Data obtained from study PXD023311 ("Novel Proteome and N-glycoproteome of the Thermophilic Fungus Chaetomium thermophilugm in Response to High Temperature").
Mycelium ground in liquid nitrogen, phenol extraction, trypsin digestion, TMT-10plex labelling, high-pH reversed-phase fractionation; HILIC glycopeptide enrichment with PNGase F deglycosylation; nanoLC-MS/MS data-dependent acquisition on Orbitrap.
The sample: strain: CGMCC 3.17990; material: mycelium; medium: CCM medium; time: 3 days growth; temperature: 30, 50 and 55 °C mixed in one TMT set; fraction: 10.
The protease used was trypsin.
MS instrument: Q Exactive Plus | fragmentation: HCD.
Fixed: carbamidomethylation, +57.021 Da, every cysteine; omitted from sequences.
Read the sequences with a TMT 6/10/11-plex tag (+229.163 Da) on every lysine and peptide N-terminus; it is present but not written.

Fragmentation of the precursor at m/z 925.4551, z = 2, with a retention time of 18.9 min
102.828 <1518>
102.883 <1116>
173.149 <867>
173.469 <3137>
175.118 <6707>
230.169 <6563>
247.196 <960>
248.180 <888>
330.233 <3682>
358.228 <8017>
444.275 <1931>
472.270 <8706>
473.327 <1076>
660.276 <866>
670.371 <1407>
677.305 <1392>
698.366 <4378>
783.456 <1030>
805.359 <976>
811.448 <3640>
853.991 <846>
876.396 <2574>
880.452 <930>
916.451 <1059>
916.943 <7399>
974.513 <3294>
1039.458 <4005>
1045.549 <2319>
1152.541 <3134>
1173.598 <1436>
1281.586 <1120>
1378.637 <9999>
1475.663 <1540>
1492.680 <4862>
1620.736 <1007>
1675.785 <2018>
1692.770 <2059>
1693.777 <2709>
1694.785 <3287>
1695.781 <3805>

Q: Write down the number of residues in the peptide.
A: Residues: 13.

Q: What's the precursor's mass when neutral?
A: Take the m/z, subtract 1.00728, multiply what remains by 2, and you get 1848.896 Da.

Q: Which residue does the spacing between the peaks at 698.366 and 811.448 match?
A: The peaks are 113.082 apart, matching leucine or isoleucine (L/I) with residue mass 113.084.

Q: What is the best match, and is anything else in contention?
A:
* QNPELYAQNCLDR, 0.99

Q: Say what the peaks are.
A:
  175.118 y1
  230.169 tag ion
  330.233 a1
  358.228 b1
  444.275 a2
  472.270 b2
  660.276 y5-17
  670.371 a4
  677.305 y5
  698.366 b4
  783.456 a5
  805.359 y6
  811.448 b5
  876.396 y7
  916.451 p-18^2+
  916.943 p-17^2+
  974.513 b6
  1039.458 y8
  1045.549 b7
  1152.541 y9
  1173.598 b8
  1281.586 y10
  1378.637 y11
  1475.663 y12-17
  1492.680 y12
  1675.785 b12

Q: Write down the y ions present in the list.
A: y1, y5, y6, y7, y8, y9, y10, y11 and y12.

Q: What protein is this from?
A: serine--tRNA ligase (CTHT_0007410, G0RYP4, Chaetomium thermophilum), residues 82 to 94.